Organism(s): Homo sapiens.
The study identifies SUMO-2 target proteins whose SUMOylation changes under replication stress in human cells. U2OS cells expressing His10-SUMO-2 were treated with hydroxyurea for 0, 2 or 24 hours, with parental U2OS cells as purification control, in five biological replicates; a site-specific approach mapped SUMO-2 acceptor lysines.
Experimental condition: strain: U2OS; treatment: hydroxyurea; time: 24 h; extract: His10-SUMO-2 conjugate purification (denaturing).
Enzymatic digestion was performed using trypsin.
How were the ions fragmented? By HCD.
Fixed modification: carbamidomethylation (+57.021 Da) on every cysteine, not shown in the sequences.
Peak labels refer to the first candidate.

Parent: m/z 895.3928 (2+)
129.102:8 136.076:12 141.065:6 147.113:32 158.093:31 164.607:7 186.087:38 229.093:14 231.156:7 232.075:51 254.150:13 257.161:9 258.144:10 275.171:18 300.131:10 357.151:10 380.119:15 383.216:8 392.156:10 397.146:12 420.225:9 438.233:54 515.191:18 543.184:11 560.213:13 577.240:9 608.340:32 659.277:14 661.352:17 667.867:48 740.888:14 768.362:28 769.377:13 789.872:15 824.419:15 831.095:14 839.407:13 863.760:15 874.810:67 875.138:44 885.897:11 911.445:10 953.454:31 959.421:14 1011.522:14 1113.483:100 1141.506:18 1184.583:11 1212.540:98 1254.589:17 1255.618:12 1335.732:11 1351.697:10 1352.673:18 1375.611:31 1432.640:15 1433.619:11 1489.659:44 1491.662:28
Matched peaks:
  147.113 y1
  275.171 y2
  438.233 y3
  608.340 y5
  768.362 y6
  839.407 y7
  953.454 y8
  1113.483 y9
  1212.540 y10
  1375.611 y11
  1432.640 y12
  1489.659 y13
  186.087 b2
  300.131 b3
  357.151 b4
  577.240 b6
  129.102 y1-H2O
  257.161 y2-H2O
  258.144 y2-NH3
  420.225 y3-H2O
  397.146 b5-NH3
  560.213 b6-NH3
  659.277 b7-NH3
  158.093 a2
  885.897 precursor-H2O++
  229.093 NGG internal
  232.075 AC internal
  392.156 NGGY internal
  136.076 imm(Y)
Suggested sequence: NANGGYVCNACGLYQK at M+1, probability 90%
Bond coverage: 13 of 15
Order taken from the database: N1-A2, G12-L13